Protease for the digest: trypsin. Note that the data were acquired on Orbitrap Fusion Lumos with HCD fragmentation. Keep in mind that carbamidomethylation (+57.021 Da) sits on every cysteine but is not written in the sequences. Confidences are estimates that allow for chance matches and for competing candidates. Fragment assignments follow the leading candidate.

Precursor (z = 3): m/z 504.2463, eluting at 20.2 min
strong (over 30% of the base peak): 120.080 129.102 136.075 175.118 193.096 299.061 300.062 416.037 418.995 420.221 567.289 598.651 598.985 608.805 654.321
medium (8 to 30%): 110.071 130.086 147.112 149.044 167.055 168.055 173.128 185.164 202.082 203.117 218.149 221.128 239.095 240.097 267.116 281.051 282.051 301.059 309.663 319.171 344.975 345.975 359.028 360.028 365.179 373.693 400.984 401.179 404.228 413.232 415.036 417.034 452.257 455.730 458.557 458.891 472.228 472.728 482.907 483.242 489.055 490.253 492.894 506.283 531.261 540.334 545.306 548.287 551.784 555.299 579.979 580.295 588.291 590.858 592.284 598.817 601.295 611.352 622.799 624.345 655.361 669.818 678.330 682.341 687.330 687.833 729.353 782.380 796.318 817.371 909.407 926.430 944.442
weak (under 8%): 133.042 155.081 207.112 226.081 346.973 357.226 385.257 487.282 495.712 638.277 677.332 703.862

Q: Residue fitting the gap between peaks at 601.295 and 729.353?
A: The interval measures 128.058 and matches glutamine (Q), residue mass 128.059.

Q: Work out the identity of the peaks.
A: y1 (175.118) | y3 (319.171) | y4 (420.221) | y5 (567.289) | y6 (654.321) | y7 (782.380) | y8^2 (455.730) | b3 (357.226) | b5 (601.295) | b6 (729.353) | b6^2 (365.179) | b8 (944.442) | b8^2 (472.728) | b8-H2O (926.430) | a2 (173.128) | int(RED) (401.179) | imm(F) (120.080)

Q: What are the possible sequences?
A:
#1 SLREDQQSFTGSR, 0.99